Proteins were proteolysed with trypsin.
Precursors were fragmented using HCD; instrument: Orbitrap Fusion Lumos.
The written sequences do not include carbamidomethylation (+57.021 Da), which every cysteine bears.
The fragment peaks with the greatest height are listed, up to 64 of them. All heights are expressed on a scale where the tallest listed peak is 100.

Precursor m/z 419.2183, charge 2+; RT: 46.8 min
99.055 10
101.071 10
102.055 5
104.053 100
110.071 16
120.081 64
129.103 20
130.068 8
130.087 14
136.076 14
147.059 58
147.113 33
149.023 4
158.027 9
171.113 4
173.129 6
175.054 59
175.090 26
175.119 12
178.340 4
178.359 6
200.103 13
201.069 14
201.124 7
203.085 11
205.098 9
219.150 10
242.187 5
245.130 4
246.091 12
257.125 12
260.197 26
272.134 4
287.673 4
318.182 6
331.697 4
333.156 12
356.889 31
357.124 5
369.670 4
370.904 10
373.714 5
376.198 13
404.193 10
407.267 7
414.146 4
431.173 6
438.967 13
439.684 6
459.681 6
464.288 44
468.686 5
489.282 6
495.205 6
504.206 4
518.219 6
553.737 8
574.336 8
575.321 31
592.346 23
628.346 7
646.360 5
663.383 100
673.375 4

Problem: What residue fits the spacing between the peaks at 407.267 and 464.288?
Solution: A gap of 57.021 fits glycine (G), residue mass 57.021.

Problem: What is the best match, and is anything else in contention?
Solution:
1. (carb)-MAQGFLK [probable]

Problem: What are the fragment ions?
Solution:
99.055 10 n/a
101.071 10 Imm-Q
102.055 5 n/a
104.053 100 Imm-M
110.071 16 n/a
120.081 64 Imm-F
129.103 20 y1-H2O
130.068 8 n/a
130.087 14 y1-NH3
136.076 14 n/a
147.059 58 a1
147.113 33 y1
149.023 4 n/a
158.027 9 n/a
171.113 4 n/a
173.129 6 n/a
175.054 59 b1
175.090 26 n/a
175.119 12 n/a
178.340 4 n/a
178.359 6 n/a
200.103 13 int. AQ
201.069 14 n/a
201.124 7 n/a
203.085 11 n/a
205.098 9 int. GF
219.150 10 n/a
242.187 5 y2-H2O
245.130 4 n/a
246.091 12 b2
257.125 12 int. AQG
260.197 26 y2
272.134 4 n/a
287.673 4 n/a
318.182 6 int. GFL
331.697 4 n/a
333.156 12 int. QGF
356.889 31 n/a
357.124 5 b3-NH3
369.670 4 n/a
370.904 10 n/a
373.714 5 n/a
376.198 13 n/a
404.193 10 int. AQGF
407.267 7 y3
414.146 4 b4-NH3
431.173 6 b4
438.967 13 n/a
439.684 6 n/a
459.681 6 n/a
464.288 44 y4
468.686 5 n/a
489.282 6 n/a
495.205 6 n/a
504.206 4 n/a
518.219 6 n/a
553.737 8 n/a
574.336 8 n/a
575.321 31 y5-NH3
592.346 23 y5
628.346 7 n/a
646.360 5 y6-NH3
663.383 100 y6
673.375 4 n/a

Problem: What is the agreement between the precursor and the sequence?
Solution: The calculated m/z equals 419.2180; accordingly, the error equals +0.7 ppm.